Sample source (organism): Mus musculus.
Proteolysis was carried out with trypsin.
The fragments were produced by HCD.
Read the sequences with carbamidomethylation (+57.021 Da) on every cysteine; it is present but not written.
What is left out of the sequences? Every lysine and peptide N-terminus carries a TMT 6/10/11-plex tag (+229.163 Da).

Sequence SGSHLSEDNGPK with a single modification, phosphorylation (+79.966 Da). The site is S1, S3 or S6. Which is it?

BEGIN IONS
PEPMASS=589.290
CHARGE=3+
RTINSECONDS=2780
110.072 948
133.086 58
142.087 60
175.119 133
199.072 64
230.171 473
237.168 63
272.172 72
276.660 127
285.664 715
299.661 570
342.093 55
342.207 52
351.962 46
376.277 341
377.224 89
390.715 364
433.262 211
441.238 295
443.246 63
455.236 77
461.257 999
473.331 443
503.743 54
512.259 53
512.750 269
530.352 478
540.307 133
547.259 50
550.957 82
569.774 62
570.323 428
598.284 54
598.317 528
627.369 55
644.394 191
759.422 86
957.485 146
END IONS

S6 accounts for b4++ at 299.661, b3 at 461.257 and b4 at 598.317, which S3 cannot do. b4++ at 299.661, b3 at 461.257 and b4 at 598.317 will fit S6 but will not fit S1. It is on S6, making the peptide SGSHLS[Phospho]EDNGPK.

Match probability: 99%
Fragment ions:
110.072 Imm-H
230.171 whole tag
237.168 y2++
299.661 b4++
376.277 y1
390.715 b6-H3PO4++
433.262 a3
443.246 b3-H2O
455.236 b7-H3PO4++
461.257 b3
473.331 y2
512.750 b8-H3PO4++
530.352 y3
569.774 b9-H3PO4++
570.323 a4
598.284 b10-H3PO4++
598.317 b4
627.369 y4-NH3
644.394 y4
759.422 y5
957.485 y7-H3PO4